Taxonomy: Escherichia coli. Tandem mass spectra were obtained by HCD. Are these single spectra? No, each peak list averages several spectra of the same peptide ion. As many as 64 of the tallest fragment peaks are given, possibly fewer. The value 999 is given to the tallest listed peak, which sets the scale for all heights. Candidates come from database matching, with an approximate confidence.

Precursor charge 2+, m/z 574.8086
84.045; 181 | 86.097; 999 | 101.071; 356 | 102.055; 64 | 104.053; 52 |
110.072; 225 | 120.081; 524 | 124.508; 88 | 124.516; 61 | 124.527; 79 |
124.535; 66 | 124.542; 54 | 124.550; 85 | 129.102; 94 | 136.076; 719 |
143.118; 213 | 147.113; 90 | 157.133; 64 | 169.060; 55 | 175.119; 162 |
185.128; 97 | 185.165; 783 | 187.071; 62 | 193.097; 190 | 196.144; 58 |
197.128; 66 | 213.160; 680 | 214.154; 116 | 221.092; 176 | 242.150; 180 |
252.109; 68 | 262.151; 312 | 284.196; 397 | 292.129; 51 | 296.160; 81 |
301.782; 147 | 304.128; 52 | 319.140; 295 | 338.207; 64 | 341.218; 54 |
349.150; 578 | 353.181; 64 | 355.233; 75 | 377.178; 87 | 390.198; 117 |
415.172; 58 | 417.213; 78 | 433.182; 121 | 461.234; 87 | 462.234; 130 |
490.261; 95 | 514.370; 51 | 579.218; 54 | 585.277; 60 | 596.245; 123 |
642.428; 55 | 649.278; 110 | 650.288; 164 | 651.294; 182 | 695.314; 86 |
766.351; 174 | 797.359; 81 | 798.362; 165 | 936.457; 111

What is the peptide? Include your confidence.
VLAVAVYNHY
Confidence: 0.99

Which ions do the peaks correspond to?
86.097 (immonium L/I), 110.072 (immonium H), 136.076 (immonium Y), 157.133 (int. LA-CO), 185.128 (int. LA), 185.165 (a2), 213.160 (b2), 242.150 (int. AVA), 252.109 (int. NH), 284.196 (b3), 319.140 (y2), 341.218 (int. AVAV), 355.233 (int. LAVA), 377.178 (int. VYN), 415.172 (y3-H2O), 433.182 (y3), 579.218 (y4-NH3), 596.245 (y4), 695.314 (y5), 766.351 (y6), 936.457 (y8)

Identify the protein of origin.
ATP-dependent Clp protease ATP-binding subunit ClpX (clpX, P0A6H1), residues 87 to 96.

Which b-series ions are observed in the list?
b2 and b3.